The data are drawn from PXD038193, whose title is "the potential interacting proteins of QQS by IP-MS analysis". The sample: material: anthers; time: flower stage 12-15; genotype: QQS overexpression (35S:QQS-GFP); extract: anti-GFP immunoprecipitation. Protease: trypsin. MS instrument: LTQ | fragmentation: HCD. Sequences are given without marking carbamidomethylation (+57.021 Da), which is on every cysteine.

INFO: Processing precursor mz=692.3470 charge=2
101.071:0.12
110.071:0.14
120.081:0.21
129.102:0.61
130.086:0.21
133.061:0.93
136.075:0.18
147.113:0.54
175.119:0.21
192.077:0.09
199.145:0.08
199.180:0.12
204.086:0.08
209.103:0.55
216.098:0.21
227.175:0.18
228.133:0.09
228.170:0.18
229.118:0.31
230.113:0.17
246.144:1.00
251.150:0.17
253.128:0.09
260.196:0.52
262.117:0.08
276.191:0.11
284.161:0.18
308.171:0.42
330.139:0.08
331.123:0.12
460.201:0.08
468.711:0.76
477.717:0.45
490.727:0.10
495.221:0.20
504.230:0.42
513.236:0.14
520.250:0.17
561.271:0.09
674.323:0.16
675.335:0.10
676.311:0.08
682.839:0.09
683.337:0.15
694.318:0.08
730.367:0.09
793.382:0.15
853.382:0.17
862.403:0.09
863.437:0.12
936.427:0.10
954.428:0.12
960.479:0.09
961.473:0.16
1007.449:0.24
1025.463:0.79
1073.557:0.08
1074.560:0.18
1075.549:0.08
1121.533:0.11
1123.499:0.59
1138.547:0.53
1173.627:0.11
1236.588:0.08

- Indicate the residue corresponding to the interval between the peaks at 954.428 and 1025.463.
  Spacing 71.035 -> alanine (A), residue mass 71.037.

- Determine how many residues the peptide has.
  The peptide has 13 residues.

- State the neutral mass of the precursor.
  From (m/z − 1.00728) × 2 we get 1382.679 Da.

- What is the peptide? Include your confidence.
  IHSENTGNTAILN
Probability correct: 0.99

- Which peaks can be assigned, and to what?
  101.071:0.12 [?]
110.071:0.14 [immonium H]
120.081:0.21 [?]
129.102:0.61 [?]
130.086:0.21 [?]
133.061:0.93 [y1]
136.075:0.18 [?]
147.113:0.54 [?]
175.119:0.21 [?]
192.077:0.09 [?]
199.145:0.08 [?]
199.180:0.12 [internal IL-CO]
204.086:0.08 [?]
209.103:0.55 [?]
216.098:0.21 [internal NT]
227.175:0.18 [internal IL]
228.133:0.09 [y2-H2O]
228.170:0.18 [?]
229.118:0.31 [y2-NH3]
230.113:0.17 [?]
246.144:1.00 [y2]
251.150:0.17 [b2]
253.128:0.09 [?]
260.196:0.52 [?]
262.117:0.08 [?]
276.191:0.11 [?]
284.161:0.18 [?]
308.171:0.42 [?]
330.139:0.08 [?]
331.123:0.12 [internal SEN]
460.201:0.08 [?]
468.711:0.76 [b9-H2O²⁺]
477.717:0.45 [b9²⁺]
490.727:0.10 [?]
495.221:0.20 [?]
504.230:0.42 [b10-H2O²⁺]
513.236:0.14 [b10²⁺]
520.250:0.17 [?]
561.271:0.09 [?]
674.323:0.16 [?]
675.335:0.10 [?]
676.311:0.08 [?]
682.839:0.09 [?]
683.337:0.15 [p-H2O²⁺]
694.318:0.08 [?]
730.367:0.09 [?]
793.382:0.15 [?]
853.382:0.17 [b8]
862.403:0.09 [?]
863.437:0.12 [?]
936.427:0.10 [?]
954.428:0.12 [b9]
960.479:0.09 [?]
961.473:0.16 [?]
1007.449:0.24 [b10-H2O]
1025.463:0.79 [b10]
1073.557:0.08 [?]
1074.560:0.18 [?]
1075.549:0.08 [?]
1121.533:0.11 [?]
1123.499:0.59 [?]
1138.547:0.53 [b11]
1173.627:0.11 [?]
1236.588:0.08 [?]

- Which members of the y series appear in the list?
  y1 and y2.